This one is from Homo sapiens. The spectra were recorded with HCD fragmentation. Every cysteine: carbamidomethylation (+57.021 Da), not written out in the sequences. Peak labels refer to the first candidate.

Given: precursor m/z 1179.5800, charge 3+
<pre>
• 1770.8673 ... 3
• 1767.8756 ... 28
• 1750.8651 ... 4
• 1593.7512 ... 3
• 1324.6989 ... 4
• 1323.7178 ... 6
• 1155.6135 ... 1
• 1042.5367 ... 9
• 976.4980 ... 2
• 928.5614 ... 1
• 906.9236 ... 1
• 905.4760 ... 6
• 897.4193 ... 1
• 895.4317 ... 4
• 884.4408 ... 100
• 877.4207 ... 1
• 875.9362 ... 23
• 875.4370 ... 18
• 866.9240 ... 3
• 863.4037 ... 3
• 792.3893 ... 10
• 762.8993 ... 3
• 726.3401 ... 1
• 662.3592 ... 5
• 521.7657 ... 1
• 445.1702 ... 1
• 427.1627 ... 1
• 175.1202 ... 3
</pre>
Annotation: 175.1202 = y_1 | 445.1702 = int ENNS | 521.7657 = y_10²⁺ | 662.3592 = y_13²⁺ | 762.8993 = y_15²⁺ | 792.3893 = y_8 | 875.4370 = y_17-H2O²⁺ | 875.9362 = y_17-NH3²⁺ | 884.4408 = y_17²⁺ | 905.4760 = y_9 | 1042.5367 = y_10 | 1155.6135 = y_11 | 1323.7178 = y_13 | 1767.8756 = y_17
Sequence: [Acetyl]-NAPTFTQTSYTLFVRENNSPALHIGSVSATDR (prob. 90%)
Elemental formula: C154H238N44O52
Theoretical neutral mass: 3535.7332 Da
Precursor mass error: -4.2 ppm
Backbone bonds with an ion: 8 of 31
Precursor neutral mass: 3535.718 Da
Residues the ladder does not order: N1-R15, E16-N17, N18-S19, P20-A21, G25-D31